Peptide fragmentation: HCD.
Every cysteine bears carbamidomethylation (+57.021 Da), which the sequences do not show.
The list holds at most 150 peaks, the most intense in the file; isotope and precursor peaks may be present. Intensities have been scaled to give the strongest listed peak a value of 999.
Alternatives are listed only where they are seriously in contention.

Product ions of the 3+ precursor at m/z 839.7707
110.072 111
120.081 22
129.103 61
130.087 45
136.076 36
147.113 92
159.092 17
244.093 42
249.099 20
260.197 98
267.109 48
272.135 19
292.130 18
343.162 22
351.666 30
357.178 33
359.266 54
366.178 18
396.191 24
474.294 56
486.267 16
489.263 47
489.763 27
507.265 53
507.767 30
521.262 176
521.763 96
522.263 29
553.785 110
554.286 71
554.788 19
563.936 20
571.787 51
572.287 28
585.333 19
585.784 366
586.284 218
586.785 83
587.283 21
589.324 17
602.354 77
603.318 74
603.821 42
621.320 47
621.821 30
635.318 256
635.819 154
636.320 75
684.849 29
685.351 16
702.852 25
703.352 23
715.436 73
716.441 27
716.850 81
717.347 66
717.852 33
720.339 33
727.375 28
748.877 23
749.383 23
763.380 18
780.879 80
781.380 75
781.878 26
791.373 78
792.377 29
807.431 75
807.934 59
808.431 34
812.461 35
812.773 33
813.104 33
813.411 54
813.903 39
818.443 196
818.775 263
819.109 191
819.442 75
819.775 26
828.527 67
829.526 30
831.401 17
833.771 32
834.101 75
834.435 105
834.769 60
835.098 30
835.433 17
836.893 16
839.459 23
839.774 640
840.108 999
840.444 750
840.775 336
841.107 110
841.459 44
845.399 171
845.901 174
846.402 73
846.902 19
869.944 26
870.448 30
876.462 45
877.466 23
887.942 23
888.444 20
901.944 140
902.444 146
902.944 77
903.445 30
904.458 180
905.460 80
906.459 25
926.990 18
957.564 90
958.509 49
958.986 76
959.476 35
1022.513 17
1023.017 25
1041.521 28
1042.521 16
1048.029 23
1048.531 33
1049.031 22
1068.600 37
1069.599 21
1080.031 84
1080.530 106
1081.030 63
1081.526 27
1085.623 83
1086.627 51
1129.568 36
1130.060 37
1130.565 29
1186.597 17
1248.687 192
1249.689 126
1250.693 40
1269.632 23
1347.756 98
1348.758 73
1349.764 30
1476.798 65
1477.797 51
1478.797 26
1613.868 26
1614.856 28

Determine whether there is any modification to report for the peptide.
Yes, oxidation on M6.

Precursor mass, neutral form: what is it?
2516.290 Da, where the mass equals 3 times (m/z − 1.00728).

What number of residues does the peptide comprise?
Length: 21 residues.

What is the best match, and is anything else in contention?
RDTLSM[+15.9949]AIHEVYQELIQDVLK (prob. 0.99)

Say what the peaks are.
110.072: imm. H, 129.103: y1-H2O, 130.087: y1-NH3, 136.076: imm. Y, 147.113: y1, 244.093: internal QD, 249.099: internal HE-H2O, 260.197: y2, 267.109: internal HE, 272.135: b2, 292.130: internal YQ, 343.162: internal QDV, 351.666: b6-H2O 2+, 357.178: internal IQD, 359.266: y3, 366.178: internal HEV, 396.191: b7 2+, 474.294: y4, 486.267: b4, 521.262: b9 2+, 521.763: b9 2+ 13C, 522.263: b9 2+ 13C2, 585.784: b10 2+, 586.284: b10 2+ 13C, 586.785: b10 2+ 13C2, 587.283: b10 2+ 13C3, 602.354: y5, 635.318: b11 2+, 635.819: b11 2+ 13C, 636.320: b11 2+ 13C2, 715.436: y6, 716.441: y6 13C, 716.850: b12 2+, 717.347: b12 2+ 13C, 717.852: b12 2+ 13C2, 720.339: b6, 727.375: b7-CH4SO, 763.380: a7, 780.879: b13 2+, 781.380: b13 2+ 13C, 781.878: b13 2+ 13C2, 791.373: b7, 792.377: b7 13C, 807.431: y13 2+, 807.934: y13 2+ 13C, 808.431: y13 2+ 13C2, 818.443: p-CH4SO 3+, 818.775: p-CH4SO 3+ 13C, 819.109: p-CH4SO 3+ 13C2, 819.442: p-CH4SO 3+ 13C3, 828.527: y7, 829.526: y7 13C, 833.771: p-H2O 3+, 834.101: p-NH3 3+, 834.435: p-NH3 3+ 13C, 834.769: p-NH3 3+ 13C2, 835.098: p-NH3 3+ 13C3, 836.893: b14-NH3 2+, 839.774: p 3+, 840.108: p 3+ 13C, 840.444: p 3+ 13C2, 840.775: p 3+ 13C3, 845.399: b14 2+, 845.901: b14 2+ 13C, 846.402: b14 2+ 13C2, 846.902: b14 2+ 13C3, 876.462: a8, 877.466: a8 13C, 901.944: b15 2+, 902.444: b15 2+ 13C, 902.944: b15 2+ 13C2, 903.445: b15 2+ 13C3, 904.458: b8, 905.460: b8 13C, 906.459: b8 13C2, 957.564: y8, 1022.513: b17 2+, 1023.017: b17 2+ 13C, 1041.521: b9, 1042.521: b9 13C, 1068.600: y9-NH3, 1069.599: y9-NH3 13C, 1080.031: b18 2+, 1080.530: b18 2+ 13C, 1081.030: b18 2+ 13C2, 1081.526: b18 2+ 13C3, 1085.623: y9, 1086.627: y9 13C, 1129.568: b19 2+, 1130.060: b19 2+ 13C, 1130.565: b19 2+ 13C2, 1248.687: y10, 1249.689: y10 13C, 1250.693: y10 13C2, 1269.632: b11, 1347.756: y11, 1348.758: y11 13C, 1349.764: y11 13C2, 1476.798: y12, 1477.797: y12 13C, 1478.797: y12 13C2, 1613.868: y13

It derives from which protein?
Differentially expressed in FDCP 6 homolog (DEF6, Q9H4E7), residues 199 to 219.